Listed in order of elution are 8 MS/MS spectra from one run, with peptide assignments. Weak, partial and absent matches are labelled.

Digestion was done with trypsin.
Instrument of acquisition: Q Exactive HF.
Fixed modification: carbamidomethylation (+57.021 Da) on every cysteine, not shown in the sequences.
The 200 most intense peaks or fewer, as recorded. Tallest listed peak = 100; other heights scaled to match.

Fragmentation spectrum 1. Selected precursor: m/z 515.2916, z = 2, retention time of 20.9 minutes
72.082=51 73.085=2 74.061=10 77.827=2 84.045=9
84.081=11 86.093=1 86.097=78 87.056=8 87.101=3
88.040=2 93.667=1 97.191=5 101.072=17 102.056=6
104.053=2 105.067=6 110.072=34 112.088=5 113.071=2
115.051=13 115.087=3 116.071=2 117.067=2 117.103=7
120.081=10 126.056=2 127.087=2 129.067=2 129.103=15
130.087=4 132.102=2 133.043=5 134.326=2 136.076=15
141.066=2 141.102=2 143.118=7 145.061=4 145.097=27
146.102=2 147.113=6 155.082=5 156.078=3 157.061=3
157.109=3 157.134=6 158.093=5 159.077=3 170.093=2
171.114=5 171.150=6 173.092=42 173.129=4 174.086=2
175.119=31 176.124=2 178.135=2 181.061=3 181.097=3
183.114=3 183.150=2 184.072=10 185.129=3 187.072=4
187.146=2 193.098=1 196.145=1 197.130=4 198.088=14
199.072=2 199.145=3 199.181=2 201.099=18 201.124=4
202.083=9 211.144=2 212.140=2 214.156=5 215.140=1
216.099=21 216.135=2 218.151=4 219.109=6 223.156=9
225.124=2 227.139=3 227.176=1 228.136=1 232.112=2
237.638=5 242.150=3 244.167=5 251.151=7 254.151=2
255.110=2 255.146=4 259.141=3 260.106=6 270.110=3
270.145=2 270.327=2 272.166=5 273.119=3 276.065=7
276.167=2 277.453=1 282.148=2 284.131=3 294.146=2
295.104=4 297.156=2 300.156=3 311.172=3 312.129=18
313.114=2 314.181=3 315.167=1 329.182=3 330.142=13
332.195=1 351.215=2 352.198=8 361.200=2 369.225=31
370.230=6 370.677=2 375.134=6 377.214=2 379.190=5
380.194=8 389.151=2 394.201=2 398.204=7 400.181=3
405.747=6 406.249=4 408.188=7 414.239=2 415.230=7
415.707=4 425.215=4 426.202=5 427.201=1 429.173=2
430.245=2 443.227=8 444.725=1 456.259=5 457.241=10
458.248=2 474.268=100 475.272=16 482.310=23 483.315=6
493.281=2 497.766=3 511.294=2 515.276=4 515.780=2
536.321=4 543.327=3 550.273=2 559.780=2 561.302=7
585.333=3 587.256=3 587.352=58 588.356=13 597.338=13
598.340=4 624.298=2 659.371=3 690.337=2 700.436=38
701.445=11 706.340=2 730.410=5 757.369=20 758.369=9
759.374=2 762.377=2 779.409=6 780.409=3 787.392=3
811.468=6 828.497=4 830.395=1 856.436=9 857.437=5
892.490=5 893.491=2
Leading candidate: GGSQIIPTTR (very high)
Chemical formula: C43H76N14O15
Monoisotopic mass: 1028.5615 Da
Precursor mass error: +7.0 ppm
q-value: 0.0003
Precursor neutral mass: 1028.569 Da
Ion assignments: 474.27 [y4]; 86.10 [imm(L/I)]; 587.35 [y5]; 700.44 [y6]; 175.12 [y1]; 312.13 [b4-H2O]; 101.07 [imm(Q)]; 475.27 [y4 13C]; 588.36 [y5 13C]; 330.14 [b4]; 115.05 [b2]; 701.45 [y6 13C]; 184.07 [b3-H2O]; 457.24 [y4-NH3]; 74.06 [imm(T)]; 84.05 [imm(Q-NH3)]; 202.08 [b3]; 87.06 [a2]; 443.23 [b5]; 415.23 [a5]; 405.75 [y7-H2O(2+)]; 811.47 [y7-NH3]; 426.20 [b5-NH3]; 456.26 [y4-H2O]; 112.09 [imm(R-NH3)]; 158.09 [y1-NH3]; 406.25 [y7-H2O(2+) 13C]; 828.50 [y7]; 425.22 [b5-H2O]; 300.16 [int. PTT]; 87.10 [imm(L/I) 13C]; 311.17 [int. SQI-H2O]; 329.18 [int. SQI]; 157.11 [y1-H2O]; 273.12 [int. GSQ]; 259.14 [y2-NH3]; 255.11 [int. GSQ-H2O]; 377.21 [y3]; 282.15 [int. PTT-H2O]; 174.09 [a3]; 276.17 [y2]; 313.11 [b4-NH3]; 176.12 [y1 13C]; 458.25 [y4-NH3 13C]; 427.20 [b5-NH3 13C]
Likely interfering peptide: TAVCDIPPR/2 at m/z 514.77, with 173.09 [b2]; 369.23 [y3]; 482.31 [y4]; 597.34 [y5]; 757.37 [y6]; 856.44 [y7]

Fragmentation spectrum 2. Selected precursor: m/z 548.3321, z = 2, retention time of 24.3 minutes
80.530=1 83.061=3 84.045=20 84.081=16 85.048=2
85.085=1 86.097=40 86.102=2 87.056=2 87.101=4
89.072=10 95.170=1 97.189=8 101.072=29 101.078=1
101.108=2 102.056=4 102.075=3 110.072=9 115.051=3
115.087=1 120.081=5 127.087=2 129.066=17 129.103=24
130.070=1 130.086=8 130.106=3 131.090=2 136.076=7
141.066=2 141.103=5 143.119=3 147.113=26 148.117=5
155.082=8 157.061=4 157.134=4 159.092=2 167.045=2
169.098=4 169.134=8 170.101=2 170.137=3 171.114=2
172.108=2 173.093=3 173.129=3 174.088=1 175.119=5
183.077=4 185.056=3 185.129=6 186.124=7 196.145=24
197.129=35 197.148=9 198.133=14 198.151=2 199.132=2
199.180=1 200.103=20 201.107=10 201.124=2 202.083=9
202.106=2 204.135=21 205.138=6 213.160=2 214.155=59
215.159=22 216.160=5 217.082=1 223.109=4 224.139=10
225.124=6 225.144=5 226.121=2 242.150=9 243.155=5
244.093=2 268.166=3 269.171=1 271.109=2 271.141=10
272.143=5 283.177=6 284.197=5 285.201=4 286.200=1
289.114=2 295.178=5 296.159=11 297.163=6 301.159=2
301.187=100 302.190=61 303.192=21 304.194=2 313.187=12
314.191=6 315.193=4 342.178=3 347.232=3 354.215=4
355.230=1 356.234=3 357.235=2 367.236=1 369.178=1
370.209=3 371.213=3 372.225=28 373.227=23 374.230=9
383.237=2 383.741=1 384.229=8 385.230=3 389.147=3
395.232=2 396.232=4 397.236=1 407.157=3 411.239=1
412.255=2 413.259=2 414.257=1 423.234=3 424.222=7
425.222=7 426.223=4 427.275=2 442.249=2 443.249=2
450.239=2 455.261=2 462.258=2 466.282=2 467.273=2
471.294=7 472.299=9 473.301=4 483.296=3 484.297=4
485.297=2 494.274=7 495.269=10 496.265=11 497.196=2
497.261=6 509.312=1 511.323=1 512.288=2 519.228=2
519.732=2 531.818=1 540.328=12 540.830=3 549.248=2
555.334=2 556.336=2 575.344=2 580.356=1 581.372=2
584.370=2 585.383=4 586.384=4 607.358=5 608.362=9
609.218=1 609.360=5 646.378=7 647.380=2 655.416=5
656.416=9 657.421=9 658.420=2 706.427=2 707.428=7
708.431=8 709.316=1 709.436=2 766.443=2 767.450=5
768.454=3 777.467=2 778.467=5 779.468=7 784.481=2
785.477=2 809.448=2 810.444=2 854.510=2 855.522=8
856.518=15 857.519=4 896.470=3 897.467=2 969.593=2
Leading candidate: QIAQAIVAPGK (very high)
Chemical formula: C49H86N14O14
Monoisotopic mass: 1094.6448 Da
Precursor mass error: +4.4 ppm
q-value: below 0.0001
Precursor neutral mass: 1094.650 Da
Ion assignments: 301.19 [y3]; 214.16 [a2]; 86.10 [imm(L/I)]; 101.07 [a1]; 372.23 [y4]; 147.11 [y1]; 129.10 [y1-H2O]; 215.16 [a2 13C]; 204.14 [y2]; 200.10 [int. AQ]; 84.05 [imm(Q-NH3)]; 84.08 [imm(K-NH3)]; 313.19 [b3]; 296.16 [b3-NH3]; 271.14 [int. AQA]; 224.14 [b2-H2O]; 242.15 [b2]; 155.08 [int. PG]; 130.09 [y1-NH3]; 471.29 [y5]; 424.22 [b4-NH3]; 494.27 [b5-H2O]; 186.12 [y2-H2O]; 314.19 [b3 13C]; 283.18 [y3-H2O]; 225.12 [b2-NH3]; 205.14 [y2 13C]; 185.13 [int. IA]; 295.18 [b3-H2O]; 148.12 [y1 13C]; 141.10 [int. AP-CO]; 284.20 [int. AIV]; 655.42 [y7]; 607.36 [b6-H2O]; 216.16 [a2 13C2]; 484.30 [y10(2+)]; 169.10 [int. AP]; 354.22 [y4-H2O]; 157.13 [int. IA-CO]; 87.10 [imm(L/I) 13C]; 130.11 [y1-H2O 13C]; 268.17 [int. VAP]; 423.23 [b4-H2O]; 143.12 [int. VA-CO]; 213.16 [int. IV]; 226.12 [int. APG]; 412.26 [int. QAIV]; 854.51 [y9]; 766.44 [y8-NH3]; 172.11 [int. AQ-CO]; 706.43 [b7-H2O]; 101.11 [imm(K)]; 171.11 [int. VA]; 127.09 [int. PG-CO]; 85.05 [imm(Q-NH3) 13C]; 131.09 [y1-NH3 13C]; 777.47 [b8-H2O]; 512.29 [b5]; 85.09 [imm(K-NH3) 13C]; 269.17 [int. VAP 13C]

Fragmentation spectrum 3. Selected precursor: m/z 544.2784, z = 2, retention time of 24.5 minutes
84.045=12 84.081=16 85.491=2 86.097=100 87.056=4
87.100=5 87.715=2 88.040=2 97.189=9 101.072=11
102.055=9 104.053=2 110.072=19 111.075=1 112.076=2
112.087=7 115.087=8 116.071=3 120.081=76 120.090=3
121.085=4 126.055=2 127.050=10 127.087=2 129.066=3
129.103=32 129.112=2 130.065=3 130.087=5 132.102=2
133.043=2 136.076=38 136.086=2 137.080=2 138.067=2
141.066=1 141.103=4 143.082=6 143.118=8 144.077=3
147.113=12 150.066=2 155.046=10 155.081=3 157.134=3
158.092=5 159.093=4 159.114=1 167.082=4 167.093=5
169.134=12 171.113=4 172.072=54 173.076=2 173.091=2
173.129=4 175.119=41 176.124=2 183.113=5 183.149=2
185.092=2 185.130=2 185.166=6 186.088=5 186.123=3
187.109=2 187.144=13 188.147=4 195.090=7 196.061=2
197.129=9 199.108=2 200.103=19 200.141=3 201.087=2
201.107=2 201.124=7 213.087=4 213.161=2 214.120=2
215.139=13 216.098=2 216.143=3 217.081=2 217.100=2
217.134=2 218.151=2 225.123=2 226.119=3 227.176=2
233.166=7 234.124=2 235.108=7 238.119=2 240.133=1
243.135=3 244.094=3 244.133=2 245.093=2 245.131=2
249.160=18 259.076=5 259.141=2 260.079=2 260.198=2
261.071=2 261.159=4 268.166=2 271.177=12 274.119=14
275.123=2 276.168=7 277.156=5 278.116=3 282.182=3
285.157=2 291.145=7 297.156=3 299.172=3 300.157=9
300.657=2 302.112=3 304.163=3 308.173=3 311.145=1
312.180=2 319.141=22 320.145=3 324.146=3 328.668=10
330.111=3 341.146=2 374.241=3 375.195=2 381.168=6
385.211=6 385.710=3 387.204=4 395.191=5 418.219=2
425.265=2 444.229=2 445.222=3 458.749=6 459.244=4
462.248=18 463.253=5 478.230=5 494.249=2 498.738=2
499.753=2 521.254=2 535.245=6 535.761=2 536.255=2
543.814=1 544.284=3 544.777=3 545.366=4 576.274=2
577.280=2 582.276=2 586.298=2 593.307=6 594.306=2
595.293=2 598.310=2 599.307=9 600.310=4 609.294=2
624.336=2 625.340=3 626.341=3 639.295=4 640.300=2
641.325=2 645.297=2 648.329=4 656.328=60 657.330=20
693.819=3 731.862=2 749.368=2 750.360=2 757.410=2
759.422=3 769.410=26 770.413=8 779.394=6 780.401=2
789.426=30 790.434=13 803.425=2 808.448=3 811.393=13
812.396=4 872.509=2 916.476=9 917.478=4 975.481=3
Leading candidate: GNFLGHWTR (very high)
Chemical formula: C50H70N16O12
Monoisotopic mass: 1086.5359 Da
Precursor mass error: +5.8 ppm
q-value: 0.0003
Precursor neutral mass: 1086.542 Da
Ion assignments: 86.10 [imm(L/I)]; 120.08 [imm(F)]; 656.33 [y5]; 172.07 [b2]; 175.12 [y1]; 769.41 [y6]; 319.14 [b3]; 657.33 [y5 13C]; 110.07 [imm(H)]; 462.25 [y3]; 328.67 [y5(2+)]; 155.05 [b2-NH3]; 599.31 [y4]; 300.16 [y4(2+)]; 916.48 [y7]; 770.41 [y6 13C]; 143.12 [int. LG-CO]; 233.17 [int. FL-CO]; 276.17 [y2]; 112.09 [imm(R-NH3)]; 291.15 [a3]; 385.21 [y6(2+)]; 381.17 [int. GHW]; 458.75 [y7(2+)]; 87.10 [imm(L/I) 13C]; 463.25 [y3 13C]; 158.09 [y1-NH3]; 159.09 [imm(W)]; 171.11 [int. LG]; 261.16 [int. FL]; 917.48 [y7 13C]; 87.06 [imm(N)]; 639.30 [y5-NH3]; 121.09 [imm(F) 13C]; 600.31 [y4 13C]; 144.08 [a2]; 445.22 [y3-NH3]; 302.11 [b3-NH3]; 320.15 [b3 13C]; 385.71 [y6(2+) 13C]; 324.15 [int. HW]; 308.17 [int. LGH]; 640.30 [y5-NH3 13C]; 535.76 [precursor-NH3(2+)]; 582.28 [y4-NH3]; 173.08 [b2 13C]; 494.25 [int. LGHW]; 176.12 [y1 13C]; 300.66 [y4(2+) 13C]; 259.14 [y2-NH3]; 111.08 [imm(H) 13C]

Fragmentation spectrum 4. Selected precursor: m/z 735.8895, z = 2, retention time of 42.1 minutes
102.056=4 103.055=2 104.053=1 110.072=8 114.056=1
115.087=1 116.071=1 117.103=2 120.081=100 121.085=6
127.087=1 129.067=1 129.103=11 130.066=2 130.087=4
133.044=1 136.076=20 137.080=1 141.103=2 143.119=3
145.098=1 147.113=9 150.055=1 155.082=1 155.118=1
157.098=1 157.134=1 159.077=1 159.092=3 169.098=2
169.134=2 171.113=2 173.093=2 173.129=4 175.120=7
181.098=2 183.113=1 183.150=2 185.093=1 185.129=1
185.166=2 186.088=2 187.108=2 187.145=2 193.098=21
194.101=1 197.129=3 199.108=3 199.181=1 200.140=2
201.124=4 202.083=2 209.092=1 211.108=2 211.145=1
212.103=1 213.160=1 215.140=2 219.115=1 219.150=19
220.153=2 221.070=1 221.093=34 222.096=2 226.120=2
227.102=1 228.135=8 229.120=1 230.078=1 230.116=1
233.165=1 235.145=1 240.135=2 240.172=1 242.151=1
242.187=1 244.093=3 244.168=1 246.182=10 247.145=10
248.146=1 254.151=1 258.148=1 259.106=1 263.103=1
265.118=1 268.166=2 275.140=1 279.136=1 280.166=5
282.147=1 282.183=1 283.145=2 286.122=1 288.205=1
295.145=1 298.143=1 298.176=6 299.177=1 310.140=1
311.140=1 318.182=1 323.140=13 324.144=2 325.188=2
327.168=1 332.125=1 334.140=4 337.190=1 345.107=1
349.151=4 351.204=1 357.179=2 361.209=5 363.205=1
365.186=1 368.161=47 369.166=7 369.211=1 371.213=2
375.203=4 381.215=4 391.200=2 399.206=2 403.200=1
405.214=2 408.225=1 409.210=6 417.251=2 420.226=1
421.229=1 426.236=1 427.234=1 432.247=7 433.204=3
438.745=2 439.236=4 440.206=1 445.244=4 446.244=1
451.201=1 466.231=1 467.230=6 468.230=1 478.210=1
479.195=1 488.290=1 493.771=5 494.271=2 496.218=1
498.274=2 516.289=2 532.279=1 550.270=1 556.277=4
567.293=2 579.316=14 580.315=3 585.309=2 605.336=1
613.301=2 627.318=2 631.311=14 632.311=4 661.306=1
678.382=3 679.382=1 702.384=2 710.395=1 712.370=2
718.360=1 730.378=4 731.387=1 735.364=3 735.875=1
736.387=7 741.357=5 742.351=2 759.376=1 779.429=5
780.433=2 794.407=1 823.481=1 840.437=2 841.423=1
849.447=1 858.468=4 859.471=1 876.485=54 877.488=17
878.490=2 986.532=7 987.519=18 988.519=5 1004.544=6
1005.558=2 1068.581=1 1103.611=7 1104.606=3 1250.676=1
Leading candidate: GYFVQPTVFADVK (very high)
Chemical formula: C71H103N15O19
Monoisotopic mass: 1469.7555 Da
Precursor mass error: +6.1 ppm
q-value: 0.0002
Precursor neutral mass: 1469.764 Da
Ion assignments: 120.08 [imm(F)]; 876.49 [y8]; 368.16 [b3]; 221.09 [b2]; 193.10 [a2]; 136.08 [imm(Y)]; 219.15 [int. FV-CO]; 987.52 [y9-NH3]; 877.49 [y8 13C]; 631.31 [int. PTVFAD]; 579.32 [y5]; 129.10 [y1-H2O]; 246.18 [y2]; 247.15 [int. FV]; 147.11 [y1]; 228.14 [int. VQ]; 432.25 [y4]; 1103.61 [y10]; 369.17 [b3 13C]; 986.53 [y9-H2O]; 298.18 [int. PTV]; 467.23 [b4]; 121.09 [imm(F) 13C]; 1004.54 [y9]; 988.52 [y9-NH3 13C]; 779.43 [y7]; 361.21 [y3]; 493.77 [y9-H2O(2+)]; 280.17 [int. PTV-H2O]; 130.09 [y1-NH3]; 334.14 [int. FAD]; 201.12 [int. TV]; 173.13 [int. TV-CO]; 375.20 [int. FVQ]; 445.24 [int. PTVF]; 439.24 [a4]; 632.31 [int. PTVFAD 13C]; 381.22 [y7-H2O(2+)]; 858.47 [y8-H2O]; 678.38 [y6]; 199.11 [int. PT]; 1104.61 [y10 13C]; 580.32 [y5 13C]; 181.10 [int. PT-H2O]; 283.15 [int. YF-CO]; 438.75 [y8(2+)]; 226.12 [int. QP]; 171.11 [int. PT-CO]; 222.10 [b2 13C]; 878.49 [y8 13C2]; 494.27 [y9-H2O(2+) 13C]; 780.43 [y7 13C]; 200.14 [int. VQ-CO]; 220.15 [int. FV-CO 13C]; 325.19 [int. VQP]; 311.14 [int. YF]; 859.47 [y8-H2O 13C]; 468.23 [b4 13C]; 1250.68 [y11]; 194.10 [a2 13C]; 299.18 [int. PTV 13C]; 183.11 [int. TV-H2O]; 219.12 [int. FA]; 137.08 [imm(Y) 13C]; 679.38 [y6 13C]; 426.24 [int. VQPT]; 248.15 [int. FV 13C]; 318.18 [int. VFA]; 446.24 [int. PTVF 13C]; 327.17 [int. QPT]

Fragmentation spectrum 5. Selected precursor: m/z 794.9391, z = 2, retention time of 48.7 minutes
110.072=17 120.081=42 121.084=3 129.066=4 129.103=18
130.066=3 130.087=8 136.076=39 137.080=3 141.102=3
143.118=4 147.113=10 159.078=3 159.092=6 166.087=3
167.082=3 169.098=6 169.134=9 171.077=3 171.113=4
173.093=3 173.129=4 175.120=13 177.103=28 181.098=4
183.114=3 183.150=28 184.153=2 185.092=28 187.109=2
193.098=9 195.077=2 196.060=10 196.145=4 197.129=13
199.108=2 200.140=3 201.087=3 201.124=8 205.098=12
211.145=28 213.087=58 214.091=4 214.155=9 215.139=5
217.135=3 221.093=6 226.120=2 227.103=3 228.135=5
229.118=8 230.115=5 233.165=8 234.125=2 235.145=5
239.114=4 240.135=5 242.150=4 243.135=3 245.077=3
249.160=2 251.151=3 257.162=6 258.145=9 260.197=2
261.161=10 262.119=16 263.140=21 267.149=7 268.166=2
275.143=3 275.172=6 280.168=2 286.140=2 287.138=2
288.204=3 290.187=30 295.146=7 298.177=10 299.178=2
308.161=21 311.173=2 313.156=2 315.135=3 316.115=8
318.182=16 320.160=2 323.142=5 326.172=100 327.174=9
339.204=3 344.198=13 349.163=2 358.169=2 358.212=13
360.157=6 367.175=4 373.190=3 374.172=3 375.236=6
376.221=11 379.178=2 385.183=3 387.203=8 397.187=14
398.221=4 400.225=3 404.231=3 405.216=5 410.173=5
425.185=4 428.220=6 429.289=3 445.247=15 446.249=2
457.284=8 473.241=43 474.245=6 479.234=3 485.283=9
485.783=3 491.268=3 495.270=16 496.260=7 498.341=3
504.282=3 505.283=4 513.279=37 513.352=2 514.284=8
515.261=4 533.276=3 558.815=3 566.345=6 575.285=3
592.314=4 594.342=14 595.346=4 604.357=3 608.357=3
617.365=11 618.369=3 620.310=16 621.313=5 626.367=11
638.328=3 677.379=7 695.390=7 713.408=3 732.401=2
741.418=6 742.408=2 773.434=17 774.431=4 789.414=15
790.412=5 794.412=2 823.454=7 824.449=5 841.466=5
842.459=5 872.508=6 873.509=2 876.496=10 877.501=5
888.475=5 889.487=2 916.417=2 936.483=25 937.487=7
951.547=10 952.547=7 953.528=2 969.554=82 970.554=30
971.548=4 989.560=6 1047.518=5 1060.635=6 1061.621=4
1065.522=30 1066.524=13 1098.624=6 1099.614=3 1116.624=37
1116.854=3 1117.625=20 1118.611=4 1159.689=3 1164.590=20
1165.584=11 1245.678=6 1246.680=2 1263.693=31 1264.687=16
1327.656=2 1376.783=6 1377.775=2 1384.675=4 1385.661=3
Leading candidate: DPIFFPVFIHTQK (very high)
Chemical formula: C79H113N17O18
Monoisotopic mass: 1587.8449 Da
Precursor mass error: +11.8 ppm
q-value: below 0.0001
Precursor neutral mass: 1587.864 Da
Ion assignments: 326.17 [b3]; 969.55 [y8]; 213.09 [b2]; 473.24 [b4]; 120.08 [imm(F)]; 1116.62 [y9]; 513.28 [y4]; 1263.69 [y10]; 970.55 [y8 13C]; 183.15 [int. PI-CO]; 185.09 [a2]; 211.15 [int. PI]; 308.16 [b3-H2O]; 1117.63 [y9 13C]; 129.10 [y1-H2O]; 110.07 [imm(H)]; 773.43 [y6]; 1264.69 [y10 13C]; 495.27 [y4-H2O]; 620.31 [b5]; 445.25 [a4]; 594.34 [int. PVFIH]; 344.20 [int. FPV]; 358.21 [y3-H2O]; 197.13 [int. PV]; 376.22 [y3]; 626.37 [y5]; 261.16 [int. IF]; 951.55 [y8-H2O]; 147.11 [y1]; 298.18 [a3]; 327.17 [b3 13C]; 258.15 [y2-NH3]; 169.13 [int. PV-CO]; 485.28 [y8(2+)]; 130.09 [y1-NH3]; 457.28 [int. PVFI]; 514.28 [y4 13C]; 233.17 [int. IF-CO]; 695.39 [int. PVFIHT]; 952.55 [y8-H2O 13C]; 295.15 [int. FF]; 267.15 [int. FF-CO]; 1098.62 [y9-H2O]; 275.17 [y2]; 872.51 [y7]; 1376.78 [y11]; 474.25 [b4 13C]; 1245.68 [y10-H2O]; 257.16 [y2-H2O]; 230.12 [int. TQ]; 621.31 [b5 13C]; 239.11 [int. HT]; 774.43 [y6 13C]; 398.22 [int. FIH]; 505.28 [int. PIFF]; 592.31 [a5]; 214.09 [b2 13C]; 595.35 [int. PVFIH 13C]; 367.18 [int. HTQ]; 251.15 [int. IH]; 491.27 [int. FFPV]; 485.78 [y8(2+) 13C]; 558.82 [y9(2+)]; 121.08 [imm(F) 13C]; 608.36 [y5-H2O]; 1246.68 [y10-H2O 13C]; 299.18 [a3 13C]; 1377.78 [y11 13C]; 446.25 [a4 13C]; 873.51 [y7 13C]; 195.08 [b2-H2O]; 184.15 [int. PI-CO 13C]; 349.16 [int. HTQ-H2O]

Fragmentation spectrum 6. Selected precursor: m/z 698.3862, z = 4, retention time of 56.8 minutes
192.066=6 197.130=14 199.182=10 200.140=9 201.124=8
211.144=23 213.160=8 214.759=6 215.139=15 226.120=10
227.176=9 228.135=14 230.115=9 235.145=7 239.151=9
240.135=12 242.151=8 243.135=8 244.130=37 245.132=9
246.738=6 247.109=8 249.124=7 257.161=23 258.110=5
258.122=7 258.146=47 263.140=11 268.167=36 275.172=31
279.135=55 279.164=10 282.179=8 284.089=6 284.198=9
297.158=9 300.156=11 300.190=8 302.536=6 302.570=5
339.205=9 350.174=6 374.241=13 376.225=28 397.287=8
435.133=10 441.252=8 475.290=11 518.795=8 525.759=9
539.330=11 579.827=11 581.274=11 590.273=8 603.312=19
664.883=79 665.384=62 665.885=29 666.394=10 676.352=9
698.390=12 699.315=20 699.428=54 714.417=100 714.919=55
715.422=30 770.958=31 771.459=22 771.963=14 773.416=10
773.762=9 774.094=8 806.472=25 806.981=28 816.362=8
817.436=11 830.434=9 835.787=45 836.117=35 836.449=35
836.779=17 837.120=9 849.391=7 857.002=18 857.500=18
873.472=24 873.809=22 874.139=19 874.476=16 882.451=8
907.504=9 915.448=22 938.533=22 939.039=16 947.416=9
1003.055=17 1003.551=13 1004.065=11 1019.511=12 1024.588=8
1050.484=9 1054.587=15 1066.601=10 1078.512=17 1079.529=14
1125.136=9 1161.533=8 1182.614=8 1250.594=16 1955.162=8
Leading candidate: ATLGEADKEYTAIVGLVREVEATVQK (very high)
Chemical formula: C122H204N32O42
Monoisotopic mass: 2789.4811 Da
Precursor mass error: +12.4 ppm
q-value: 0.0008
Precursor neutral mass: 2789.516 Da
Ion assignments: 714.42 [y13(2+)]; 664.88 [y12(2+)]; 665.38 [y12(2+) 13C]; 714.92 [y13(2+) 13C]; 258.15 [y2-NH3]; 835.79 [y23(3+)]; 244.13 [int. DK]; 268.17 [b3-H2O]; 836.12 [y23(3+) 13C]; 836.45 [y23(3+) 13C2]; 770.96 [y14(2+)]; 275.17 [y2]; 715.42 [y13(2+) 13C2]; 665.89 [y12(2+) 13C2]; 806.98 [y15(2+) 13C]; 806.47 [y15(2+)]; 873.47 [y24(3+)]; 257.16 [y2-H2O]; 915.45 [b9]; 938.53 [y17(2+)]; 771.46 [y14(2+) 13C]; 873.81 [y24(3+) 13C]; 874.14 [y24(3+) 13C2]; 857.50 [y16(2+) 13C]; 857.00 [y16(2+)]; 1078.51 [b10]; 836.78 [y23(3+) 13C3]; 1003.06 [y18(2+)]; 874.48 [y24(3+) 13C3]; 939.04 [y17(2+) 13C]; 1250.59 [b12]; 215.14 [int. TL]; 197.13 [int. TL-H2O]; 228.14 [int. VQ]; 771.96 [y14(2+) 13C2]; 374.24 [y3]; 1003.55 [y18(2+) 13C]; 581.27 [b11-H2O(2+)]; 300.16 [int. LGE]; 475.29 [y4]; 579.83 [y10(2+)]; 773.76 [y21(3+)]; 284.20 [int. AIV]; 245.13 [int. DK 13C]; 200.14 [int. VQ-CO]; 201.12 [int. TV]; 1161.53 [b11-H2O]; 590.27 [b11(2+)]; 213.16 [int. IV]; 774.09 [y21(3+) 13C]; 258.11 [int. GEA]

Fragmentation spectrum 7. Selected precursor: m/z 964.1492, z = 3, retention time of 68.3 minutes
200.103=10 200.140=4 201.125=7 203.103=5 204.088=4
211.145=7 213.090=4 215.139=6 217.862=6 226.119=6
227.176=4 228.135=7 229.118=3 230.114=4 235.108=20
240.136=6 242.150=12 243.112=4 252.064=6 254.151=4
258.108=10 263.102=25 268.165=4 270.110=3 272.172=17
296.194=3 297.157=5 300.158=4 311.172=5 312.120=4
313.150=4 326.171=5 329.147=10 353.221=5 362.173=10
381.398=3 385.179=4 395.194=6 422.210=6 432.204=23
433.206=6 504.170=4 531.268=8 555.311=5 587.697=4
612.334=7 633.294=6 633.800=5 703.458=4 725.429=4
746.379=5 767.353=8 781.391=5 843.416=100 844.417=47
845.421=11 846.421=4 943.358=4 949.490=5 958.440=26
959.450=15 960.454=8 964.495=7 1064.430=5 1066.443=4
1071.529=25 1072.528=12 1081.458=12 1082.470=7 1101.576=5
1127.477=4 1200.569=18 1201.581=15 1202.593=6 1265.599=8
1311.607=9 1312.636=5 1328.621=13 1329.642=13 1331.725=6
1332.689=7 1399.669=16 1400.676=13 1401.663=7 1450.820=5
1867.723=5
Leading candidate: DFVQNYGDAAIALLAQEIDPSQVCPR (very high)
Chemical formula: C126H196N34O42S
Monoisotopic mass: 2889.3967 Da
Precursor mass error: +10.0 ppm
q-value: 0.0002
Precursor neutral mass: 2889.426 Da
Ion assignments: 843.42 [y7]; 844.42 [y7 13C]; 958.44 [y8]; 263.10 [b2]; 1071.53 [y9]; 432.20 [y3]; 235.11 [a2]; 1200.57 [y10]; 272.17 [y2]; 1399.67 [y12]; 1201.58 [y10 13C]; 959.45 [y8 13C]; 1328.62 [y11]; 1400.68 [y12 13C]; 1081.46 [b10]; 1072.53 [y9 13C]; 845.42 [y7 13C2]; 200.10 [int. AQ]; 329.15 [int. AQE]; 258.11 [int. QE]; 362.17 [b3]; 1311.61 [y11-NH3]; 1265.60 [b12]; 960.45 [y8 13C2]; 531.27 [y4]; 201.13 [int. ID-CO]; 1082.47 [b10 13C]; 228.14 [int. VQ]; 1202.59 [y10 13C2]; 422.21 [y7(2+)]; 433.21 [y3 13C]; 326.17 [int. IDP]; 1064.43 [b10-NH3]; 313.15 [int. PSQ]; 846.42 [y7 13C3]; 227.18 [int. LL]; 230.11 [int. QE-CO]; 200.14 [int. VQ-CO]; 229.12 [int. ID]

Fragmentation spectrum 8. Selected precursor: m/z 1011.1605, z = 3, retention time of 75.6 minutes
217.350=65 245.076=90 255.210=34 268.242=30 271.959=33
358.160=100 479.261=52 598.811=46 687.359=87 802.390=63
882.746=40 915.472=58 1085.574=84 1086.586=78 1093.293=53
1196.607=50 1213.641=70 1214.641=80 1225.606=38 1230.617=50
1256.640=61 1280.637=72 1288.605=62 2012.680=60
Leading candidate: EDLVDMFIVHTM[Oxidation]EEIQGLIDAHGQFK (low); else EDLVDM[Oxidation]FIVHTMEEIQGLIDAHGQFK (low)
Precursor neutral mass: 3030.460 Da
Ion assignments under the best match: 358.16 [b3]; 245.08 [b2]; 687.36 [y6]; 1085.57 [y10]; 1214.64 [y11 13C]; 1086.59 [y10 13C]; 1213.64 [y11]; 802.39 [y7]; 915.47 [y8]; 479.26 [y4]; 1196.61 [y11-NH3]; 1230.62 [y21(2+)]; 598.81 [y11-NH3(2+)]